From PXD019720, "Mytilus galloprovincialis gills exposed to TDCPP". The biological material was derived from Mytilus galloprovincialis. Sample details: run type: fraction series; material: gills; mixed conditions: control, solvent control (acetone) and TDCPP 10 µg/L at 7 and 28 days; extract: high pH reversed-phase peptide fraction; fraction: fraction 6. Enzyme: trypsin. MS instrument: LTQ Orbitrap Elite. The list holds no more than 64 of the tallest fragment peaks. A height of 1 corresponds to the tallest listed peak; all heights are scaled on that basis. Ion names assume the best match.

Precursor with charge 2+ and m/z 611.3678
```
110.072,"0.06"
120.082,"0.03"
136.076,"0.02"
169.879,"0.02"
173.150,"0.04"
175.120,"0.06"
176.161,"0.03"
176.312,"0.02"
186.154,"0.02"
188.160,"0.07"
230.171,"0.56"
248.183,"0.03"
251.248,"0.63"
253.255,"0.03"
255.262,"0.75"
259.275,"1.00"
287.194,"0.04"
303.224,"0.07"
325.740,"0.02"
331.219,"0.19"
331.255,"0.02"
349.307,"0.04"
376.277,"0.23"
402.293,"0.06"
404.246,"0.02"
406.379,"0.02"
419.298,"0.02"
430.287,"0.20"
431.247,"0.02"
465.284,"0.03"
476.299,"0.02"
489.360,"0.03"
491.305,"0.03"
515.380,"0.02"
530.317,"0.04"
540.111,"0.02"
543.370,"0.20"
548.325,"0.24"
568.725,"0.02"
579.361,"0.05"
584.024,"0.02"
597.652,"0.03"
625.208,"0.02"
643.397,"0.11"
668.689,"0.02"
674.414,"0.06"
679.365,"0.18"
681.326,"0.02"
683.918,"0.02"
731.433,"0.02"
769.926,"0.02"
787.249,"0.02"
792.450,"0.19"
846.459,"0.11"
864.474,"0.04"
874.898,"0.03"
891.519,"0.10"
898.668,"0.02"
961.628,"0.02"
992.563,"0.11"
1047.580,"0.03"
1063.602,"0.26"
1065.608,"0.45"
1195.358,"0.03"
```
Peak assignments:
376.277	y(1)
491.305	y(2)
548.325	y(3)
679.365	y(4)
792.450	y(5)
891.519	y(6)
331.219	b(1)
430.287	b(2)
543.370	b(3)
674.414	b(4)
731.433	b(5)
846.459	b(6)
530.317	y(3)-18
303.224	a(1)
402.293	a(2)
515.380	a(3)
230.171	intact tag
Putative peptide: [TMT6plex]-TVLMGDK[TMT6plex] [0.99]
Modifications: a TMT 6/10/11-plex tag on the N-terminus and a TMT 6/10/11-plex tag on K7 | Formula: C48[13C]8H98N10[15N]2O15S | Mass error: +0.5 ppm | Matched intensity: 36% | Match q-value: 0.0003 | Species: Mytilus galloprovincialis | Residues the ladder does not order: none